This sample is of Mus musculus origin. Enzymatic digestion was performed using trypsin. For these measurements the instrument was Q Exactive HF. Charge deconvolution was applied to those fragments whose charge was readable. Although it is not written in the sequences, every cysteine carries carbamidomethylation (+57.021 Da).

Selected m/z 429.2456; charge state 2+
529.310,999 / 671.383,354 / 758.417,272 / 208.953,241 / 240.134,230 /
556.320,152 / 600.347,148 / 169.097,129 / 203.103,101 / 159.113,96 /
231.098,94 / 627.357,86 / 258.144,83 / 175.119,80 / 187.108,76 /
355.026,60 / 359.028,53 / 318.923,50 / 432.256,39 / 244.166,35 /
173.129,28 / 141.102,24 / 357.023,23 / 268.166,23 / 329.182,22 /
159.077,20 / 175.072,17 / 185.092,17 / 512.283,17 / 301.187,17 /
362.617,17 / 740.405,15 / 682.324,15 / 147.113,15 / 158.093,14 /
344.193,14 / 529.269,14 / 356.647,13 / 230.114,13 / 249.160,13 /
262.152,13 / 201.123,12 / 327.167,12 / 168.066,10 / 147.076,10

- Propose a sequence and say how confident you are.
  VSAAPAVSR (secure)

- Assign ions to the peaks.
  158.093 -> y1-NH3, 159.077 -> internal-SA, 159.113 -> a2, 169.097 -> b2-H2O, 175.119 -> y1, 187.108 -> b2, 230.114 -> internal-SAA, 240.134 -> b3-H2O, 258.144 -> b3, 262.152 -> y2, 268.166 -> internal-PAV, 301.187 -> a4, 327.167 -> internal-SAAP, 329.182 -> b4, 344.193 -> y3-NH3, 432.256 -> y4, 512.283 -> y5-NH3, 529.310 -> y5, 600.347 -> y6, 671.383 -> y7, 740.405 -> y8-H2O, 758.417 -> y8